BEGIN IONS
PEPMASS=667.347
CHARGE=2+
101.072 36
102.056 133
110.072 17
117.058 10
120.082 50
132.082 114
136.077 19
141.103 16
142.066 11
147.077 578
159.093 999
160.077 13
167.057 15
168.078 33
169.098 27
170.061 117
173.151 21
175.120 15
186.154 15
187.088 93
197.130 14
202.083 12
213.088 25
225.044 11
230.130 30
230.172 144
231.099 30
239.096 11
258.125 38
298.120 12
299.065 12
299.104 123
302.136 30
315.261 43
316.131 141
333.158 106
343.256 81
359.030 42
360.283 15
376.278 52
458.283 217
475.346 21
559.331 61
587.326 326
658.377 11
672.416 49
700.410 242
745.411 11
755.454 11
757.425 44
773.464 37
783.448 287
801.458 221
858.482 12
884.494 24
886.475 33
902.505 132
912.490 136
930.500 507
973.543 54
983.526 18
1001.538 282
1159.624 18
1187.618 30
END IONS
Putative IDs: {"[TMT6plex]-LDELTEAWQ": 0.99}
Chemical formula: C57[13C]4H93N12[15N]O20
Intensity explained: 83%
Bond coverage: 8 of 8
Organism: Cupriavidus necator
Termini: one end was not made by the enzyme
Order not shown by the fragments: none
Assigned peaks: 101.072 is Imm-Q | 102.056 is Imm-E | 147.077 is y1 | 159.093 is Imm-W | 213.088 is internal TE-H2O | 230.130 is internal AW-CO | 230.172 is tag ion | 231.099 is internal TE | 258.125 is internal AW | 302.136 is internal TEA | 315.261 is a1 | 316.131 is y2-NH3 | 333.158 is y2 | 343.256 is b1 | 458.283 is b2 | 559.331 is a3 | 587.326 is b3 | 672.416 is a4 | 700.410 is b4 | 773.464 is a5 | 783.448 is b5-H2O | 801.458 is b5 | 902.505 is a6 | 912.490 is b6-H2O | 930.500 is b6 | 973.543 is a7 | 983.526 is b7-H2O | 1001.538 is b7 | 1159.624 is a8 | 1187.618 is b8

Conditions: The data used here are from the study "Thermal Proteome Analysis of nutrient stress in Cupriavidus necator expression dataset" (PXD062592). This sample is of Cupriavidus necator H16 origin. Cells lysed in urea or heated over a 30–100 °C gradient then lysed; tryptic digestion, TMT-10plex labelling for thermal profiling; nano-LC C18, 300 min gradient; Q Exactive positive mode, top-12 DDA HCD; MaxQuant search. Conditions of this sample: strain: H16; material: cells. Proteolysis: trypsin. The mass spectrometer was Q Exactive. Peaks come from MaxQuant's processed lists, in which most multiply charged fragments are given as 1+.